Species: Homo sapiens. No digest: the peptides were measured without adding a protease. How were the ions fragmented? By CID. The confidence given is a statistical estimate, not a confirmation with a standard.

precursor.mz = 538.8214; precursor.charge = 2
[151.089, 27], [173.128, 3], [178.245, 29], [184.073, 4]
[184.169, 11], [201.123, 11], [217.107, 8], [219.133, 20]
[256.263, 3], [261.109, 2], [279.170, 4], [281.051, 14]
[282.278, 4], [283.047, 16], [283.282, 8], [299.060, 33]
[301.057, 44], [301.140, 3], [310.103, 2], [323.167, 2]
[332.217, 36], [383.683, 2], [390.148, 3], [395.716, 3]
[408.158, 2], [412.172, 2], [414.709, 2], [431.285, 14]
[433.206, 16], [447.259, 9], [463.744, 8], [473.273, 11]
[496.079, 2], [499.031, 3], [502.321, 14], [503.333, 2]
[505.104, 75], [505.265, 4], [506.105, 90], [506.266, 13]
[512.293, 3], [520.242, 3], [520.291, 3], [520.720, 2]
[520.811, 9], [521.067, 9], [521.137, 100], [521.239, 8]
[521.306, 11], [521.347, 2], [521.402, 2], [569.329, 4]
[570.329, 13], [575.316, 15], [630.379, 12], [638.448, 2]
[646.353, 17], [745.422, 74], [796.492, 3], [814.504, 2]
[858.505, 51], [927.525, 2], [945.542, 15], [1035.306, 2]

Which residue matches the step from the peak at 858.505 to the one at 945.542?
The separation is 87.037, consistent with serine (S) at residue mass 87.032.

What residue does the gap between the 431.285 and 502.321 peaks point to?
Difference 71.036, in line with alanine (A) (residue mass 71.037).

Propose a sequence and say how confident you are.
{"YVAIQAVLSL": 0.99}

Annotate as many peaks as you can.
219.133 y2+, 332.217 y3+, 431.285 y4+, 502.321 y5+, 630.379 y6+, 814.504 y8+, 447.259 b4+, 575.316 b5+, 646.353 b6+, 745.422 b7+, 858.505 b8+, 945.542 b9+, 201.123 y2-H2O+, 796.492 y8-H2O+, 927.525 b9-H2O+

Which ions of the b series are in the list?
b4, b5, b6, b7, b8 and b9.